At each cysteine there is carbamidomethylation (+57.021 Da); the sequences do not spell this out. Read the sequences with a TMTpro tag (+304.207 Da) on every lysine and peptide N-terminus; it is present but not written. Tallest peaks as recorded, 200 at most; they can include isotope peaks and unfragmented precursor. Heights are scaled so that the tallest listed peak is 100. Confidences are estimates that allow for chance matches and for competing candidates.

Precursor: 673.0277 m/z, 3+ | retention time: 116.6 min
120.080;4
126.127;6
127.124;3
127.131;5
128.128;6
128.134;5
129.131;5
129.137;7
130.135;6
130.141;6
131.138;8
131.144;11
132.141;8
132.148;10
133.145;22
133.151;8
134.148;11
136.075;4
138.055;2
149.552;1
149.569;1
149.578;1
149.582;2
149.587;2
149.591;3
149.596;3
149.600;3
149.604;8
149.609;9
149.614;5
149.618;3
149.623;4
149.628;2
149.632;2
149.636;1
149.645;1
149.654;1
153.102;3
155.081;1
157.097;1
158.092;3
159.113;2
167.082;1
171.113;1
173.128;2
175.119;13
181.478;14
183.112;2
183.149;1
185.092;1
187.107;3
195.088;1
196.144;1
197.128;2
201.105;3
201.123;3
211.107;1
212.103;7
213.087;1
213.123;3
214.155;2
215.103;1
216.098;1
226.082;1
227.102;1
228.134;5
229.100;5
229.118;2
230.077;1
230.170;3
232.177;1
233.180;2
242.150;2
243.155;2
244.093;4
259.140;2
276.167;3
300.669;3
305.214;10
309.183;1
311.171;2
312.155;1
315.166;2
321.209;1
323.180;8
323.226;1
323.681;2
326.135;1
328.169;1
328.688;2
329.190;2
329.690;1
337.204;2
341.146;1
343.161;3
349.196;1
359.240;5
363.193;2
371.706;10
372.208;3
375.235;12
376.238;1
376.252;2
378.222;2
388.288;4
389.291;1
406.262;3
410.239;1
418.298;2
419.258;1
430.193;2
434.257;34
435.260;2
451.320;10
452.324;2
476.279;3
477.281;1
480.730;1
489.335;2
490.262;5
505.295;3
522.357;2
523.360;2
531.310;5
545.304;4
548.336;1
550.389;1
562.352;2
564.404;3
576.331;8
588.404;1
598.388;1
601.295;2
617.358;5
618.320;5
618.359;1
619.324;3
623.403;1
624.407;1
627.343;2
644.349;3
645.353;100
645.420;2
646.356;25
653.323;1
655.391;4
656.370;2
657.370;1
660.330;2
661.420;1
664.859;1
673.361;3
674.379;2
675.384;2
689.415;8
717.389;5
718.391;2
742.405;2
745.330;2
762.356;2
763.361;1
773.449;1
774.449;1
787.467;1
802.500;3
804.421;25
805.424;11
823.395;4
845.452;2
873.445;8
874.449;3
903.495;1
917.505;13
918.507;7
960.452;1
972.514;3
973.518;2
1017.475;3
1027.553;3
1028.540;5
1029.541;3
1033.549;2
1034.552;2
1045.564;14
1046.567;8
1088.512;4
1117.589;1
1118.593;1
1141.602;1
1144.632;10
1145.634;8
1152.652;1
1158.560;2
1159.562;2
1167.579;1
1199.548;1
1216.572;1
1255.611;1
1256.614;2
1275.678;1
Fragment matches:
126.127	reporter ion
127.124	reporter ion
127.131	reporter ion
128.128	reporter ion
128.134	reporter ion
129.131	reporter ion
129.137	reporter ion
130.135	reporter ion
130.141	reporter ion
131.138	reporter ion
131.144	reporter ion
132.141	reporter ion
132.148	reporter ion
133.145	reporter ion
133.151	reporter ion
134.148	reporter ion
158.092	y1-NH3
159.113	int(SV-CO)
173.128	int(LS-CO)
175.119	y1
183.112	int(LS-H2O)
187.107	int(SV)
201.105	int(PM-CO)
201.123	int(LS)
212.103	int(PN)
214.155	int(QL-CO)
215.103	int(DV)
216.098	int(QD-CO)
228.134	int(VQ)
229.100	int(PM)
242.150	int(QL)
244.093	int(QD)
259.140	y2-NH3
276.167	y2
305.214	intact tag
315.166	int(SVQ)
328.169	int(PMV)
343.161	int(VQD)
375.235	y3
376.238	y3 M+1
406.262	a1
430.193	int(SVQD)
434.257	b1
435.260	b1 M+1
490.262	y4
531.310	b2
601.295	y5-NH3
617.358	a3
618.320	y5
618.359	a3 M+1
619.324	y5 M+1
627.343	b3-H2O
645.353	b3
646.356	b3 M+1
717.389	y6
718.391	y6 M+1
742.405	b4
804.421	y7
805.424	y7 M+1
845.452	a5
873.445	b5
874.449	b5 M+1
917.505	y8
918.507	y8 M+1
972.514	b6
973.518	b6 M+1
1027.553	y9-H2O
1028.540	y9-NH3
1029.541	y9-NH3 M+1
1045.564	y9
1046.567	y9 M+1
1144.632	y10
1145.634	y10 M+1
1275.678	y11
Top hit: EPNPMVQLSVQDVTR
Probability: 0.99
Chemical formula: C80[13C]7H146N22[15N]2O28S; Calculated monoisotopic mass: 2016.0635 Da; Mass error: -1.1 ppm; Bond coverage: 14 of 14; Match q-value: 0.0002; Protein match: Extended synaptotagmin-1 (Esyt1, Q3U7R1); Position in protein: 488-502; Species: Mus musculus; Residues whose order the peaks leave open: none
Apparently also in the isolation window: AEALLQAGHYDADAIR/3 at m/z 673.36, with y3 359.240, b2 505.295, y5 545.304, b3 576.331, y6 660.330, b4 689.415, b5 802.500, y7 823.395, y8 960.452, y9 1017.475, y10 1088.512, y11 1216.572

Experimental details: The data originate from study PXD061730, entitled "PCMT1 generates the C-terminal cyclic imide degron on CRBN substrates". The study's record names Homo sapiens and Mus musculus. Sample conditions: run type: fraction series; material: hippocampus; tmt channels: wild type and Crbn knockout mice (4 each); fraction: 4. The sample was digested using trypsin. For these measurements the instrument was Orbitrap Eclipse and fragmentation was done by HCD.